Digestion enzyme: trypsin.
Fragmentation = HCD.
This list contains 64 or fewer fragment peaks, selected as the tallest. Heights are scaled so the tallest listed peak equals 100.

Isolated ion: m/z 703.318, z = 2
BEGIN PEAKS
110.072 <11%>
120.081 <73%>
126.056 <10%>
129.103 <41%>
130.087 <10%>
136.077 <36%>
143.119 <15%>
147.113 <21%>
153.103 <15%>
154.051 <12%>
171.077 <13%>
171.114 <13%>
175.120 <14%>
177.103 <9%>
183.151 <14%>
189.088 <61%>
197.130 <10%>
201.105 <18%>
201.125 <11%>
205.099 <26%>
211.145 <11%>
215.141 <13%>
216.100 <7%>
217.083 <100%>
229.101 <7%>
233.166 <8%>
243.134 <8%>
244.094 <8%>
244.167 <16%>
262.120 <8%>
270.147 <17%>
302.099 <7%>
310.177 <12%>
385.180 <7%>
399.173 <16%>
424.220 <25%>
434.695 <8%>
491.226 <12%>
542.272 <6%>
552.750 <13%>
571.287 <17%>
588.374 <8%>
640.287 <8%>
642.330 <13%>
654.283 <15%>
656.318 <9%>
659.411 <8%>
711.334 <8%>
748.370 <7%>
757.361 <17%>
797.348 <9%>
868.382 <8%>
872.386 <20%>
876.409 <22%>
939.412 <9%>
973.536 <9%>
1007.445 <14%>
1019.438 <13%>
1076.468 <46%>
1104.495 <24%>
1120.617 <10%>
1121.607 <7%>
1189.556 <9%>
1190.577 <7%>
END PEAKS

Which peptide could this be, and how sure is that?
SELGFDDAFNYK
Confidence in the match: 99%
Other possibilities: none in contention

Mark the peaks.
b_2+ at 217.083, F immonium at 120.081, a_2+ at 189.088, y_9+ at 1076.468, y_1-H2O+ at 129.103, Y immonium at 136.077, internal-GF at 205.099, y_3+ at 424.220, y_1+ at 147.113, y_7+ at 872.386, y_6+ at 757.361, y_4+ at 571.287, internal-LG-CO at 143.119, y_8+ at 1019.438, y_5+ at 642.330, internal-LG at 171.114, internal-EL-CO at 215.141, y_2+ at 310.177, y_1-NH3+ at 130.087, y_10+ at 1189.556, internal-GF-CO at 177.103, internal-EL at 243.134, internal-FN at 262.120, internal-DDA at 302.099

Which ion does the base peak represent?
At m/z 217.083: b_2+, corresponding to the first 2 residues (SE), charge 1+.